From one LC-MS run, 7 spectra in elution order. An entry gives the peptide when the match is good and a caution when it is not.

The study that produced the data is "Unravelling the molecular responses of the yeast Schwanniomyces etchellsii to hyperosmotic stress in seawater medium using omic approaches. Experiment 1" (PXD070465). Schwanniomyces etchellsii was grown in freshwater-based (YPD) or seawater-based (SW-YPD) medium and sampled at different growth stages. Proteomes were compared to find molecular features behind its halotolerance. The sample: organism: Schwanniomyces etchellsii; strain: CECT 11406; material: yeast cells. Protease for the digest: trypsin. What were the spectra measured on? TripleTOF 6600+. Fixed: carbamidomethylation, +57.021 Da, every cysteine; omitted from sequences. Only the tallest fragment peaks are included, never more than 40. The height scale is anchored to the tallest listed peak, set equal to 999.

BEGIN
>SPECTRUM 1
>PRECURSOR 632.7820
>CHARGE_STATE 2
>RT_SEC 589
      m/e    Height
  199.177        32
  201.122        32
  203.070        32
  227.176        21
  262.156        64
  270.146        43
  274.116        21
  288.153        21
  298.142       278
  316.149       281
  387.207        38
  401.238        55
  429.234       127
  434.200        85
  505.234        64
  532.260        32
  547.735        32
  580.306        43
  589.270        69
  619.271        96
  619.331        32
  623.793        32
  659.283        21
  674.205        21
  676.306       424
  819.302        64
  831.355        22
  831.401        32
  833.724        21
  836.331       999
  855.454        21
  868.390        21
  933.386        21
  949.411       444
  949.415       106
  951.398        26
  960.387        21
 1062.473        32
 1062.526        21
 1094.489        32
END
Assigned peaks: {"262.16": "y_2 +SR", "434.20": "y_4 +GD", "505.23": "y_5 +A", "619.27": "y_6 +N", "676.31": "y_7 +G", "836.33": "y_8 +C", "949.42": "y_9 +I", "203.07": "b_2 +DS", "316.15": "b_3 +I", "429.23": "b_4 +I", "589.27": "b_5 +C", "831.36": "b_8 +GNA", "659.28": "y_7-NH3", "819.30": "y_8-NH3", "298.14": "b_3-H2O", "288.15": "a_3", "401.24": "a_4", "201.12": "int. SI", "227.18": "int. II", "387.21": "int. IIC"}
Leading candidate: DSIICGNAGDSR (prob. 0.99)

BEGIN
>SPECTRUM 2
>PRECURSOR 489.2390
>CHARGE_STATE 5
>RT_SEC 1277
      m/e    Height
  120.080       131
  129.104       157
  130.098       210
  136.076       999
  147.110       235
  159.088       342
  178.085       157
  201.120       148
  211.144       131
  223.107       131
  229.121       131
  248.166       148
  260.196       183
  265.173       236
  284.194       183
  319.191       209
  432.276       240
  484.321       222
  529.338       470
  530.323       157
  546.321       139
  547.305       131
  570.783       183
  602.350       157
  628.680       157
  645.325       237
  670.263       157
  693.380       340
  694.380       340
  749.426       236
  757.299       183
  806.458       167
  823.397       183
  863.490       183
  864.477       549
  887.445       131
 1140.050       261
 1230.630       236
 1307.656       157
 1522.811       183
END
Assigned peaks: {"147.11": "y_1 +K", "432.28": "y_4 +LAT", "529.34": "y_5 +P", "265.17": "y_5²⁺", "887.45": "y_8 +GDW", "1522.81": "y_13", "1140.05": "y_20²⁺", "223.11": "a_2", "136.08": "immonium Y"}
Leading candidate: YSGVCHTDLHAWKGDWPLATK (prob. 0.90)

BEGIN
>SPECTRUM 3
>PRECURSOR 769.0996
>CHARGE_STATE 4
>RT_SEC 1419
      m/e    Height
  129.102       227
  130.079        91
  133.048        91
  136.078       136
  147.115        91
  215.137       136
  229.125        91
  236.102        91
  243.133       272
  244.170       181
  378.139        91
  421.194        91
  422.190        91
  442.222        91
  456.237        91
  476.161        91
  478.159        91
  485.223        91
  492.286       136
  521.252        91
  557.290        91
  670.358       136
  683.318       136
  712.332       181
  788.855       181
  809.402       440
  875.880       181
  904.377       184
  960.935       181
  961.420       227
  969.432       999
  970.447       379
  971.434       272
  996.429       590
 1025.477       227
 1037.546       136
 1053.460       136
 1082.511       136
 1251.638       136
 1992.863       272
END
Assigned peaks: {"147.12": "y_1 +K", "244.17": "y_2 +P", "492.29": "y_4 +TF", "809.40": "y_7 +TTD", "969.43": "y_8 +C", "485.22": "y_8²⁺", "1082.51": "y_9 +I", "243.13": "b_2 +LE", "557.29": "b_5 +SQV", "960.94": "b_17²⁺", "996.43": "b_18²⁺ +A", "129.10": "y_1-H2O", "215.14": "a_2", "478.16": "int. CTTD"}
Leading candidate: LESQVGDSHDHWLACANAICTTDTFPK (prob. 0.90)

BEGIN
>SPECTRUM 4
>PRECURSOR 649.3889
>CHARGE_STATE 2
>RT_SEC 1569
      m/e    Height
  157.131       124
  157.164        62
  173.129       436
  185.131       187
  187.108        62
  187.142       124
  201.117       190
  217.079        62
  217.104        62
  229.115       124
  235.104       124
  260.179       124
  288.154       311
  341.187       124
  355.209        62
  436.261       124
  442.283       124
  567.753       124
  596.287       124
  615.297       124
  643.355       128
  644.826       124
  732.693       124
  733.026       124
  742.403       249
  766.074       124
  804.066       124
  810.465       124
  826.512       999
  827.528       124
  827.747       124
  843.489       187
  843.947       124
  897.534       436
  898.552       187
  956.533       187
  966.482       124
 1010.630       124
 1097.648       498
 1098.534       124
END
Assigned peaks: {"826.51": "y_7", "897.53": "y_8 +A", "1010.63": "y_9 +L", "1097.65": "y_10 +S", "288.15": "b_3 +SLS", "810.47": "b_8", "173.13": "a_2", "229.12": "int. VE"}
Leading candidate: SLSLAPQILVEK (prob. 0.90)

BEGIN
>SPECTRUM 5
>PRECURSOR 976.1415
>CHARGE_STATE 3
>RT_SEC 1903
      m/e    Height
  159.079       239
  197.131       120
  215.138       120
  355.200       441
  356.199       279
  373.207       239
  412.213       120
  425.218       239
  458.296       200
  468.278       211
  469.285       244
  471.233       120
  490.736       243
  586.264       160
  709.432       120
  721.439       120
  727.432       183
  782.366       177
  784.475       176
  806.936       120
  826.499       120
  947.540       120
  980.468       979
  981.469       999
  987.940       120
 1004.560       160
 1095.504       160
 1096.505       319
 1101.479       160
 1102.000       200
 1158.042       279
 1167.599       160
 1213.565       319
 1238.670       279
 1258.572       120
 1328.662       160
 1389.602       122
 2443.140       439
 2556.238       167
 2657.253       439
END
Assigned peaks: {"425.22": "y_3 +SYR", "782.37": "y_6 +IED", "980.47": "y_8 +PT", "490.74": "y_8²⁺", "1095.50": "y_9 +D", "1258.57": "y_10 +Y", "159.08": "b_2 +SA", "373.21": "b_4 +LT", "727.43": "b_7 +IQL", "826.50": "b_8 +V", "355.20": "b_4-H2O", "468.28": "b_5-H2O", "709.43": "b_7-H2O", "471.23": "int. SHFV", "981.47": "y_8+i"}
Leading candidate: SALTIQLVQSHFVDEYDPTIEDSYR (prob. 0.90)

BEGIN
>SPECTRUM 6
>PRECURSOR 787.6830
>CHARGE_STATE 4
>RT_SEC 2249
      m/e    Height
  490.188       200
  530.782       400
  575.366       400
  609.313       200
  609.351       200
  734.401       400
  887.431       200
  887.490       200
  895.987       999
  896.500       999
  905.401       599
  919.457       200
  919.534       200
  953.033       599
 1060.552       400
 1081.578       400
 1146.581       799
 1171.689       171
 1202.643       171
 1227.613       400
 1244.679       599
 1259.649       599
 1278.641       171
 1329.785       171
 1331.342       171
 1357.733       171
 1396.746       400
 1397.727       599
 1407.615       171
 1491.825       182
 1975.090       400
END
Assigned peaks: {"1146.58": "y_10", "1259.65": "y_11 +I", "1396.75": "y_12 +H", "895.99": "y_16²⁺", "1975.09": "y_18 +AL", "734.40": "b_6", "1357.73": "b_12", "887.43": "y_8-H2O", "887.49": "y_16-NH3²⁺", "1227.61": "b_11-NH3", "490.19": "int. YPND"}
Leading candidate: LSKELYPNDLALPALIHILQNSSNDQIK (prob. 0.60) / something else (prob. 0.40)

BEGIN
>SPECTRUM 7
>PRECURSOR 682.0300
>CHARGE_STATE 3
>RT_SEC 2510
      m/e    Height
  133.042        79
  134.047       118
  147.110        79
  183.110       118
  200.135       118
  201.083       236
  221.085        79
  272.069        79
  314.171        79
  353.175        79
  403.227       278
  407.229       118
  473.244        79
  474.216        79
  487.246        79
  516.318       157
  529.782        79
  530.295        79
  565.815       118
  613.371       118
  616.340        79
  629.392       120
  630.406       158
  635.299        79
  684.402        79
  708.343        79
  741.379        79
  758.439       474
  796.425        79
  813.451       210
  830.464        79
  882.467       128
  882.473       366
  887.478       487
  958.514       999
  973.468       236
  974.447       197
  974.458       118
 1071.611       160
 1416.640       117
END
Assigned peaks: {"134.05": "y_1 +D", "201.08": "b_2 +AE", "487.25": "b_5 +KTG", "813.45": "b_8 +TKP", "407.23": "b_8²⁺", "887.48": "b_17²⁺", "973.47": "y_8-NH3", "796.43": "b_8-NH3"}
Leading candidate: AEKTGTKPAAVFTETLKHD (prob. 0.90)